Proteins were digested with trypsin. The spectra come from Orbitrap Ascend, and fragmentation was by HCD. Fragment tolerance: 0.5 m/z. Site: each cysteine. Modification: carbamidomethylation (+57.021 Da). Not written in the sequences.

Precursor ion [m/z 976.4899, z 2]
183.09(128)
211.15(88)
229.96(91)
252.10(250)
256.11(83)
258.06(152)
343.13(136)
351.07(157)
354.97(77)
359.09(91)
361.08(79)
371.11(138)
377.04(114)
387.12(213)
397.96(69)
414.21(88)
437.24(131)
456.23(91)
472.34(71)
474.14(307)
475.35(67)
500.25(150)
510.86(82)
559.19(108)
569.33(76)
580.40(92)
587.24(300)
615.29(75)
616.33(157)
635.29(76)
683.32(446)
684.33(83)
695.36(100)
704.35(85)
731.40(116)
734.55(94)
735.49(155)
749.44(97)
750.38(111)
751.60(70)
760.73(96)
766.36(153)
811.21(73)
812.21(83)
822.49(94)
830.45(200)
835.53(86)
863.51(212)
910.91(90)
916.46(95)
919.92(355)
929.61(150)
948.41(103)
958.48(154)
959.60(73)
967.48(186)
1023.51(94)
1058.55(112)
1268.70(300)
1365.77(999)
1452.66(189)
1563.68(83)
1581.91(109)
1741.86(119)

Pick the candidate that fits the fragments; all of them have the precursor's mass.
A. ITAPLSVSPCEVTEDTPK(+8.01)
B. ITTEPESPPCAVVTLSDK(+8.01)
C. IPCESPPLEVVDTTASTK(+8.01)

(C)

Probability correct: 0.99
Peaks accounted for: a2 = 183.09; b2 = 211.15; y2 = 256.11; y3 or a3 = 343.13; b3 = 371.11; y4 = 414.21; y9-H2O++ = 456.23; a4 = 472.34; b4 = 500.25; a5 = 559.19; b5-H2O = 569.33; b5 = 587.24; y6 = 616.33; y12++ = 635.29; y13++ = 683.32; b6 = 684.33; y7 = 731.40; y8 = 830.45; y17-H2O++ = 910.91; y17++ = 919.92; y9 = 929.61; parent-H2O++ = 967.48; b9 = 1023.51; y10 = 1058.55; y12 = 1268.70; y13 = 1365.77; y14 = 1452.66; y15 = 1581.91; y16 = 1741.86